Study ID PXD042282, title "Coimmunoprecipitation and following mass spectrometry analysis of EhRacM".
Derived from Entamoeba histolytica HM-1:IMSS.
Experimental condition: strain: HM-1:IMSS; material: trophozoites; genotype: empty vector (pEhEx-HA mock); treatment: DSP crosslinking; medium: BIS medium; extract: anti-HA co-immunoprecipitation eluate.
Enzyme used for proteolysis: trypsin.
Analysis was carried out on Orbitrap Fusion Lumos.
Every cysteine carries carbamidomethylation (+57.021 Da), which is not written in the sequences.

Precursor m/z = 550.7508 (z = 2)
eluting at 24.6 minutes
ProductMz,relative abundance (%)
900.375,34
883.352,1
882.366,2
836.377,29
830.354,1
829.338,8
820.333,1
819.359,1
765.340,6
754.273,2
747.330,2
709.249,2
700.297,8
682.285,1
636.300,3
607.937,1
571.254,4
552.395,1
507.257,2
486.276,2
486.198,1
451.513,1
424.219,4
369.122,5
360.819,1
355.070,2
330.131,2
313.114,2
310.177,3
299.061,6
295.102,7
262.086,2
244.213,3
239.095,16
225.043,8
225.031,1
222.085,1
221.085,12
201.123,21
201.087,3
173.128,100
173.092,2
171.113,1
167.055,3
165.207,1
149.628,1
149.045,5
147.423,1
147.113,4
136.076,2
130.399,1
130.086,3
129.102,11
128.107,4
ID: TVAEEM[Oxidation]NYK, confident
Modifications: oxidation on M6 | Molecular formula: C46H73N11O18S | Monoisotopic mass: 1099.4856 Da | Precursor error: +1.3 ppm | Share of listed intensity explained: 72% | Bonds covered: 7 of 8 | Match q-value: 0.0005 | Protein match: Acyl-CoA synthetase, putative (EHI_153060, C4LS98) | Location: 176-184 | Species: Entamoeba histolytica | Observed mass: 1099.487 Da | Stretches of unproven order: T1-V2
Fragment annotation:
- a2, 173.128
- y7, 900.375
- y7-CH4SO, 836.377
- b2, 201.123
- y1-H2O, 129.102
- y5, 700.297
- y6, 829.338
- y6-CH4SO, 765.340
- y1, 147.113
- y4, 571.254
- y3, 424.219
- y5-CH4SO, 636.300
- int. AE, 201.087
- y2, 310.177
- y1-NH3, 130.086
- y4-CH4SO, 507.257
- int. AE-CO, 173.092
- int. M[Oxidation]N, 262.086
- imm. Y, 136.076
- int. AEE, 330.131
- y7-H2O, 882.366
- y5-H2O, 682.285
- y7-NH3, 883.352
- int. VA, 171.113